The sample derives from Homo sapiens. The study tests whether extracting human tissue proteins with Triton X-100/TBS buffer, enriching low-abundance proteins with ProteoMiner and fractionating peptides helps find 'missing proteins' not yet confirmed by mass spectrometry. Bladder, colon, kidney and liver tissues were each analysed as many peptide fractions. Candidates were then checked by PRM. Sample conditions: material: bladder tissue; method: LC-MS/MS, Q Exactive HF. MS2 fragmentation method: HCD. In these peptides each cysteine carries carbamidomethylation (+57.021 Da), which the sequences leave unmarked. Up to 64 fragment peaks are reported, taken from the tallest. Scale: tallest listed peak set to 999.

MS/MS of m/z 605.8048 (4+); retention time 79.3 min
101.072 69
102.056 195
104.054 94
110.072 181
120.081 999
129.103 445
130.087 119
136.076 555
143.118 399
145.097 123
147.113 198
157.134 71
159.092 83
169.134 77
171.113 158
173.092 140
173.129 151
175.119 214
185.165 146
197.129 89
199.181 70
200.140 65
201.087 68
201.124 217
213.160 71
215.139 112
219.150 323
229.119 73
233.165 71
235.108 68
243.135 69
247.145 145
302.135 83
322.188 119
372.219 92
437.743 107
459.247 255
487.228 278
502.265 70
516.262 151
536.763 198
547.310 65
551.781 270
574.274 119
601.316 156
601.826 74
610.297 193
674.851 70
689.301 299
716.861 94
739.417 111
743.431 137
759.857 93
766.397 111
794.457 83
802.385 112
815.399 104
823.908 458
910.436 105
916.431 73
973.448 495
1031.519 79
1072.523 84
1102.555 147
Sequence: LKRPEDYEAVFVGNIDDHFR
Reliability: 99%
Share of listed intensity explained: 62% | Source protein: U3 small nucleolar RNA-associated protein 25 homolog (UTP25, Q68CQ4) | Species: Homo sapiens | Observed mass: 2419.190 Da
Annotation: immonium F (120.081), immonium Y (136.076), y8 (973.448), internal AV-CO (143.118), y5 (689.301), y8²⁺ (487.228), b9²⁺ (551.781), y3 (459.247), internal ID-CO (201.124), y1 (175.119), y9²⁺ (536.763), immonium E (102.056), y10²⁺ (610.297), immonium H (110.072), internal AV (171.113), b10²⁺ (601.316), b8²⁺ (516.262), b9 (1102.555), b6³⁺ (247.145), internal EA-CO (173.092), y4 (574.274), y2 (322.188), y6 (802.385), b6 (739.417), y9 (1072.523), b8 (1031.519), y7 (916.431), internal ID (229.119), b11²⁺ (674.851), b13³⁺ (502.265), internal EA (201.087)